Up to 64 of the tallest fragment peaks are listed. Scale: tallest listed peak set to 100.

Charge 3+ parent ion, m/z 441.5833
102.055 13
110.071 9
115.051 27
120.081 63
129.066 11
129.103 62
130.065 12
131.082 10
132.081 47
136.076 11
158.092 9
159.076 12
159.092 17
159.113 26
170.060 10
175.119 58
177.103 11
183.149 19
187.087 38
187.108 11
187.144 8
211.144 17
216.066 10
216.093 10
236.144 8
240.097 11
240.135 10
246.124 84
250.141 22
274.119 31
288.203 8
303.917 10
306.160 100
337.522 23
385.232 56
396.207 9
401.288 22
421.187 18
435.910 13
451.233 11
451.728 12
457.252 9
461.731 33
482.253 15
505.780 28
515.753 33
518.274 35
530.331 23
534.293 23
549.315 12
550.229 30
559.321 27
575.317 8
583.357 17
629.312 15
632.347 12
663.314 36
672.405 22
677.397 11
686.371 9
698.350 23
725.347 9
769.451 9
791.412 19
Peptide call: RRGEFFELIR
Match probability: 99%
PTMs: none | Molecular formula: C60H95N19O15 | Calculated mass: 1321.7255 Da | Error: +1.9 ppm | Share of listed intensity explained: 24% | Cleavages seen: 6 of 9 | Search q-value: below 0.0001 | From protein: cGMP-specific 3',5'-cyclic phosphodiesterase (Pde5a, Q8CG03) | Location: 721-730 | Protein's organism: Mus musculus | Observed mass: 1321.728 Da | Order taken from the database: R1-E4
Peak identities:
| m/z | ion |
|---|---|
| 102.055 | immonium E |
| 120.081 | immonium F |
| 158.092 | y1-NH3 |
| 175.119 | y1 |
| 250.141 | b4++ |
| 288.203 | y2 |
| 401.288 | y3 |
| 435.910 | prec-NH3+++ |
| 461.731 | b7++ |
| 482.253 | b4-NH3 |
| 518.274 | b8++ |
| 530.331 | y4 |
| 629.312 | b5-NH3 |
| 677.397 | y5 |
Likely co-fragmented peptide: SWEQKLEDMR (3+, m/z 441.21): b2 274.119, y2 306.160, y3 421.187, y4 550.229, y5 663.314, y6 791.412

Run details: Sample species: Mus musculus. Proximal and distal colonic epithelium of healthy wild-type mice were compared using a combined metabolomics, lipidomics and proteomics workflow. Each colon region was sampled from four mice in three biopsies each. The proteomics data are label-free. Recorded for this sample: genotype: wild type; health: healthy. Proteolysis was carried out with trypsin. Instrument: Q Exactive HF-X, HCD.